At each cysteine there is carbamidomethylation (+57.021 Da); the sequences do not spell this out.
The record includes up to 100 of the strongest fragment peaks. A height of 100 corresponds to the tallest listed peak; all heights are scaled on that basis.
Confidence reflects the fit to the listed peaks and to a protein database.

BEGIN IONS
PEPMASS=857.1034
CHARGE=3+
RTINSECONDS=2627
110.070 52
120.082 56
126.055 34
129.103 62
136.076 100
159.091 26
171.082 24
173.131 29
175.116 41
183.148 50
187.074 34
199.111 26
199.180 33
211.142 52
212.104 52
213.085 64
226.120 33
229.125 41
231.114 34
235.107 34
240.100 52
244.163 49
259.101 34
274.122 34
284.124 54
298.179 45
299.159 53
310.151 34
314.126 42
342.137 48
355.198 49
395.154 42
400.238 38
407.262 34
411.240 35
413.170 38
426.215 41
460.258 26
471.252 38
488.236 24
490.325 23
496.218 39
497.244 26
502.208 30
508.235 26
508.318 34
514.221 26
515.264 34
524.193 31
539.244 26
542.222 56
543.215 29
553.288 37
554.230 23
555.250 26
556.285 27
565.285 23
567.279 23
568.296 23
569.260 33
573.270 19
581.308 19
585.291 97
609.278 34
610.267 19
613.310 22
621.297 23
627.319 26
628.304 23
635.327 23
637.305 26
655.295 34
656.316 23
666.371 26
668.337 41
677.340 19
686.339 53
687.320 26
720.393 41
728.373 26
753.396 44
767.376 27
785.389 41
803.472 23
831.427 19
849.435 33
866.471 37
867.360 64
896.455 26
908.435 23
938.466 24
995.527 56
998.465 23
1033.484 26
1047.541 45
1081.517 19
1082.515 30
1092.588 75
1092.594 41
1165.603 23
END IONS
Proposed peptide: GAGLQPGEEELPDIAPPLVTPDEPK
Reliability: highly likely, 90%
Next best: n/a
Modified residues: none
Mass error: -2.9 ppm
Backbone bonds with an ion: 9 of 24
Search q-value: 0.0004
Source protein: ubiquitinyl hydrolase 1 (USP5, A0A5F9CQ02)
Protein positions: 637-661
Assigned peaks: 129.10 (y1-H2O) | 244.16 (y2) | 355.20 (y3-H2O) | 488.24 (y4) | 567.28 (y5-H2O) | 581.31 (b7) | 585.29 (y5) | 668.34 (y6-H2O) | 686.34 (y6) | 785.39 (y7) | 995.53 (y9) | 1081.52 (b11) | 1092.59 (y10)

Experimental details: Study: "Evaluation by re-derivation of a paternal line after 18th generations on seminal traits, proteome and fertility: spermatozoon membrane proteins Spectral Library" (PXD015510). The sample was obtained from Oryctolagus cuniculus cuniculus. Experimental condition: strain: paternal line R; material: spermatozoa. Proteins were cut into peptides with trypsin. Spectra from TripleTOF 5600.